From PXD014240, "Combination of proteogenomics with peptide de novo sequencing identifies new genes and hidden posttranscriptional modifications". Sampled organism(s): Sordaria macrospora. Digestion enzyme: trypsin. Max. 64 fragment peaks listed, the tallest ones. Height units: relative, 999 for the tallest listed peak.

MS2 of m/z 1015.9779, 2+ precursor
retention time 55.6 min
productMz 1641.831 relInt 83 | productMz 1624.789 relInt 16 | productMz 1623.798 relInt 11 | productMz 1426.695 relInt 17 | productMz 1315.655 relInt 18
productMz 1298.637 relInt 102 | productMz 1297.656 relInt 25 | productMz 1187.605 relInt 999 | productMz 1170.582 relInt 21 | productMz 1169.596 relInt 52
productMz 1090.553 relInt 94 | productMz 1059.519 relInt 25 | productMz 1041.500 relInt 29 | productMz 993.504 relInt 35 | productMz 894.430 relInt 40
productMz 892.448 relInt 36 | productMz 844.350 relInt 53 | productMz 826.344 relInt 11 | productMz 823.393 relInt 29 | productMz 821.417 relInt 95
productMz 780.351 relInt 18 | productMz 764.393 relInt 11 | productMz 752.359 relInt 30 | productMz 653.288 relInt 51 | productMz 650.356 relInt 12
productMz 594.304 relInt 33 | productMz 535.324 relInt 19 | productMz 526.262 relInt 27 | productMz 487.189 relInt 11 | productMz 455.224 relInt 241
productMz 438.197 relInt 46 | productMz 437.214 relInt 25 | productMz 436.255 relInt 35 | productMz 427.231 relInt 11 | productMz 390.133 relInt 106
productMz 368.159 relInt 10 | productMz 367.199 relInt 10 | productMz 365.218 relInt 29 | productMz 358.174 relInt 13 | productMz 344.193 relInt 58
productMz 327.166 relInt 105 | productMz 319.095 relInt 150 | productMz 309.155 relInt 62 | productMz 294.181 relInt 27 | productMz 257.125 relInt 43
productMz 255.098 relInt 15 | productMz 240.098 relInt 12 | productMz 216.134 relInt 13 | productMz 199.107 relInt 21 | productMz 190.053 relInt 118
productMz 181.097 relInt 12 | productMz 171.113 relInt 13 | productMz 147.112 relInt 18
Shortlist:
  (+42.01)-M(+15.99)EAPTQQPPTAGNDVAAFK, firm, 99%
Modifications: acetylation on the N-terminus and oxidation on M1; Formula: C87H135N23O31S; Precursor mass error: -0.1 ppm; Bonds covered: 17 of 18; From protein: Uncharacterized protein (SMACR_02451, A0A8S8ZND1); Position in protein: 1-19; Measured neutral mass: 2029.941 Da; Order not shown by the fragments: T5-Q6
Identified fragments:
productMz 1641.831 relInt 83 annotation y16 | productMz 1624.789 relInt 16 annotation y16-17 | productMz 1623.798 relInt 11 annotation y16-18 | productMz 1426.695 relInt 17 annotation y14-17 | productMz 1315.655 relInt 18 annotation y13
productMz 1298.637 relInt 102 annotation y13-17 | productMz 1297.656 relInt 25 annotation y13-18 | productMz 1187.605 relInt 999 annotation y12 | productMz 1170.582 relInt 21 annotation y12-17 | productMz 1169.596 relInt 52 annotation y12-18
productMz 1090.553 relInt 94 annotation y11 | productMz 1059.519 relInt 25 annotation ? | productMz 1041.500 relInt 29 annotation ? | productMz 993.504 relInt 35 annotation y10 | productMz 894.430 relInt 40 annotation ?
productMz 892.448 relInt 36 annotation y9 | productMz 844.350 relInt 53 annotation b7 | productMz 826.344 relInt 11 annotation b7-18 | productMz 823.393 relInt 29 annotation ? | productMz 821.417 relInt 95 annotation y8
productMz 780.351 relInt 18 annotation b7-64 | productMz 764.393 relInt 11 annotation y7 | productMz 752.359 relInt 30 annotation ? | productMz 653.288 relInt 51 annotation ? | productMz 650.356 relInt 12 annotation y6
productMz 594.304 relInt 33 annotation y12^2 | productMz 535.324 relInt 19 annotation y5 | productMz 526.262 relInt 27 annotation ? | productMz 487.189 relInt 11 annotation b4 | productMz 455.224 relInt 241 annotation internal PTQQ
productMz 438.197 relInt 46 annotation ? | productMz 437.214 relInt 25 annotation ? | productMz 436.255 relInt 35 annotation y4 | productMz 427.231 relInt 11 annotation ? | productMz 390.133 relInt 106 annotation b3
productMz 368.159 relInt 10 annotation ? | productMz 367.199 relInt 10 annotation internal PPTA | productMz 365.218 relInt 29 annotation y3 | productMz 358.174 relInt 13 annotation internal TQQ | productMz 344.193 relInt 58 annotation ?
productMz 327.166 relInt 105 annotation internal PTQ | productMz 319.095 relInt 150 annotation b2 | productMz 309.155 relInt 62 annotation internal PTQ-18 | productMz 294.181 relInt 27 annotation y2 | productMz 257.125 relInt 43 annotation internal QQ
productMz 255.098 relInt 15 annotation b2-64 | productMz 240.098 relInt 12 annotation ? | productMz 216.134 relInt 13 annotation ? | productMz 199.107 relInt 21 annotation internal PT | productMz 190.053 relInt 118 annotation b1
productMz 181.097 relInt 12 annotation internal PT-18 | productMz 171.113 relInt 13 annotation internal VA | productMz 147.112 relInt 18 annotation y1